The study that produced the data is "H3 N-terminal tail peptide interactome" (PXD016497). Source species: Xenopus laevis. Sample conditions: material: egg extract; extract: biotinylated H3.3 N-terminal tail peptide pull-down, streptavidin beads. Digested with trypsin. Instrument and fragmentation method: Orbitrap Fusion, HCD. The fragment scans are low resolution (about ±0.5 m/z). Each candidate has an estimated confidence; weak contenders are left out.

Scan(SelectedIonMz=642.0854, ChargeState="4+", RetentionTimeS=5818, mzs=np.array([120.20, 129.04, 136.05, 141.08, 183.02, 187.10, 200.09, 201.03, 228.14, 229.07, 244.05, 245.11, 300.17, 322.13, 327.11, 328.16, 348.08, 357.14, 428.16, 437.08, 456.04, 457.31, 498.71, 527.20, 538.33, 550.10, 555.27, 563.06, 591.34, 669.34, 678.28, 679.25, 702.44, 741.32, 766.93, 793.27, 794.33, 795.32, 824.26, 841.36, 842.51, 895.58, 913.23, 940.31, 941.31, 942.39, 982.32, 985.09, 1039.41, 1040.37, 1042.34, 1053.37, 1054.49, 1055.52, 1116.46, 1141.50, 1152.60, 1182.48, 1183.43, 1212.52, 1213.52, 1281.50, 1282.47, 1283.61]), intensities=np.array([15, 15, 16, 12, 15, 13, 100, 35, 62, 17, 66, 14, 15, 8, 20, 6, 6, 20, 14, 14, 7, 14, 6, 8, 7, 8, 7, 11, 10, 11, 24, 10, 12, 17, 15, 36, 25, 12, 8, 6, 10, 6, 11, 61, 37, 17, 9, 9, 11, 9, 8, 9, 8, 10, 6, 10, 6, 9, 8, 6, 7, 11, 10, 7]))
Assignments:
m/z 200.09: a(2)
m/z 244.05: y(2)
m/z 228.14: b(2)
m/z 940.31: y(8)
m/z 941.31: y(8) 13C
m/z 793.27: y(7)
m/z 678.28: y(6)
m/z 357.14: y(3)
m/z 327.11: b(3)
m/z 136.05: imm Y
m/z 129.04: y(1)-H2O
m/z 428.16: y(4)
m/z 669.34: b(7)
m/z 1039.41: y(9) or b(10)
m/z 1055.52: y(20)++
m/z 679.25: y(6) 13C
m/z 591.34: y(5)
m/z 527.20: b(5)
m/z 456.04: b(4)
m/z 1152.60: b(11)
Peptide call: NIVEAAAVRDISEASVFDSYALPK - 99%
PTMs: none
Molecular formula: C114H181N29O38
Monoisotopic mass: 2564.3122 Da
Mass error: +0.1 ppm
Share of listed intensity explained: 53%
Precursor neutral mass: 2564.312 Da